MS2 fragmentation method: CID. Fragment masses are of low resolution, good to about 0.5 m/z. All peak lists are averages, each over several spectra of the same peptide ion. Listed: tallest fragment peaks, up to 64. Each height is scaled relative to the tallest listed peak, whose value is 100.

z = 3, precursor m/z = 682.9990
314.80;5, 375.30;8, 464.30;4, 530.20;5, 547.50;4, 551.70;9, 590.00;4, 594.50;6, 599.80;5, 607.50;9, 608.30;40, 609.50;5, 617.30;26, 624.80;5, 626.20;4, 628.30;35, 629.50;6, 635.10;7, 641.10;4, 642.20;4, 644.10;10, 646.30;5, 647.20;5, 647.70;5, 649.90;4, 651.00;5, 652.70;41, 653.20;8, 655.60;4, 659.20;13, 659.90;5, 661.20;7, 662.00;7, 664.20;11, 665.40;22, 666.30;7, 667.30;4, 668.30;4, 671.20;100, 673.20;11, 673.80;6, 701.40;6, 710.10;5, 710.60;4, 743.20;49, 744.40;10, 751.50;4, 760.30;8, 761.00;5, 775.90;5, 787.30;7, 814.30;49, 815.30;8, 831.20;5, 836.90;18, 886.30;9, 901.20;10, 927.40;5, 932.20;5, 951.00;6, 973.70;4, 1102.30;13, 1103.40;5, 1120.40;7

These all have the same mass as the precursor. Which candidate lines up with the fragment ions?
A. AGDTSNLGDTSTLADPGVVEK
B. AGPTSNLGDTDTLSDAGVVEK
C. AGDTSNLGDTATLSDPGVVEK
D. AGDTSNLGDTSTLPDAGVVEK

It's A: AGDTSNLGDTSTLADPGVVEK.

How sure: 99%
Assignments: 375.30 y3, 551.70 b12-H2O++, 608.30 b13-H2O++, 617.30 b13++, 628.30 y6, 652.70 b14++, 659.20 b7, 743.20 y7, 751.50 y15++, 787.30 b17++, 814.30 y8, 815.30 y8 iso1, 831.20 b9, 836.90 b18++, 886.30 b19++, 927.40 y9, 1102.30 b12-H2O, 1120.40 b12